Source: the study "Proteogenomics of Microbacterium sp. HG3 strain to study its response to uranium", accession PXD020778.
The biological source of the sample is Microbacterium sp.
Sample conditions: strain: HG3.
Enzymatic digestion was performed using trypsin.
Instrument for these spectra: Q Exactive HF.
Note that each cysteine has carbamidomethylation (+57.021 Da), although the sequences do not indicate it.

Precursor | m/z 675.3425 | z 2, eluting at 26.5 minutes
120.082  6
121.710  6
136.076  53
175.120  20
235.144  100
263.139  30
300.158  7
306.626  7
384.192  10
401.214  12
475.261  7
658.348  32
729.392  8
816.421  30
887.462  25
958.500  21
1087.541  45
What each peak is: Imm-Y (136.08), y1 (175.12), a2 (235.14), b2 (263.14), int(VEA) (300.16), y3-NH3 (384.19), y3 (401.21), y6 (658.35), y7 (729.39), y8 (816.42), y9 (887.46), y10 (958.50), y11 (1087.54)
Proposed peptides:
  YVEAASASGLPER	90%
Modifications: none
Calculated mass: 1348.6623 Da
Error: +6.0 ppm
Matched intensity: 93%
Bonds covered: 8 of 12
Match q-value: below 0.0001